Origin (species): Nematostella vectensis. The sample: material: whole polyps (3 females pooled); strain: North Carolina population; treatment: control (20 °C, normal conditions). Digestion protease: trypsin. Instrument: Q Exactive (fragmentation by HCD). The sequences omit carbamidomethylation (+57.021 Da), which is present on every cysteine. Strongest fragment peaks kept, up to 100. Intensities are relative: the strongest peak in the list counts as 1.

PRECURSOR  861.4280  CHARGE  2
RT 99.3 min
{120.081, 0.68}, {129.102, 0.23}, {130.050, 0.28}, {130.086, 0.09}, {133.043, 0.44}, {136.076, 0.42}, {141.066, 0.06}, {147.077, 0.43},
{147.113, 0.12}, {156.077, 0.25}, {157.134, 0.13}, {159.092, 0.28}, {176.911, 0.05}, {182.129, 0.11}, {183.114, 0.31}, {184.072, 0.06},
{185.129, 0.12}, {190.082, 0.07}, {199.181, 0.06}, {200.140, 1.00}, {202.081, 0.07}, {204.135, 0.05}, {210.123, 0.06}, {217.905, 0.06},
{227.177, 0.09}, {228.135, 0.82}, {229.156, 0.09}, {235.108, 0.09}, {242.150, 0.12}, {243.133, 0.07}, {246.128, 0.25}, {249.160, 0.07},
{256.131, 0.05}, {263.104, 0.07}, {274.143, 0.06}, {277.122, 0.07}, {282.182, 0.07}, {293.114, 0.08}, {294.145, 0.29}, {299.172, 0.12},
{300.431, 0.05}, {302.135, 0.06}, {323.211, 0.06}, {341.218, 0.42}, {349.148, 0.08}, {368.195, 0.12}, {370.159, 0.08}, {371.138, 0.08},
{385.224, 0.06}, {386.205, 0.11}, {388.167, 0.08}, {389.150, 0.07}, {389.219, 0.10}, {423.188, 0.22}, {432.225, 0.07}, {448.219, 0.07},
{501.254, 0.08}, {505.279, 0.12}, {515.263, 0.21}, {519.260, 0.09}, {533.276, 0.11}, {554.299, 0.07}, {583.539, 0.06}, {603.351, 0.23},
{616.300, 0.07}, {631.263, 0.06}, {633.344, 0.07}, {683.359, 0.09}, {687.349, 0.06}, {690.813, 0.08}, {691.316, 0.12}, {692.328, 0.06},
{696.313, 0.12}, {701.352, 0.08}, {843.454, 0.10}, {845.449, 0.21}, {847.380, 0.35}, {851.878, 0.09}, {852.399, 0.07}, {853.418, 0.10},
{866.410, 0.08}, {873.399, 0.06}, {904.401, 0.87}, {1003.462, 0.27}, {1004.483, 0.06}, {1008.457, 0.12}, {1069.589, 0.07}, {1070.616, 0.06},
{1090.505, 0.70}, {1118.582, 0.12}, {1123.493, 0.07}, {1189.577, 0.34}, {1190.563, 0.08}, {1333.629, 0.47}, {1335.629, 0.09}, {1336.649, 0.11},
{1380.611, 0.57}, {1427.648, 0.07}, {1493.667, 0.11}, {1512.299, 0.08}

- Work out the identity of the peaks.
  156.077 [y1] | 432.225 [y3] | 847.380 [y7] | 904.401 [y8] | 1003.462 [y9] | 1090.505 [y10] | 1336.649 [y12] | 185.129 [b2] | 299.172 [b3] | 386.205 [b4] | 533.276 [b5] | 1189.577 [b12] | 368.195 [b4-H2O] | 515.263 [b5-H2O] | 157.134 [a2] | 505.279 [a5] | 448.219 [internal NSFV] | 120.081 [immonium F] | 133.043 [immonium C(cam)] | 136.076 [immonium Y]

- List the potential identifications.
  AINSFVSVGPGCTIYH (near certain)

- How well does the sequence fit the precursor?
  Calc. m/z 861.4194, error +10.0 ppm.

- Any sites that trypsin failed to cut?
  No missed cleavages.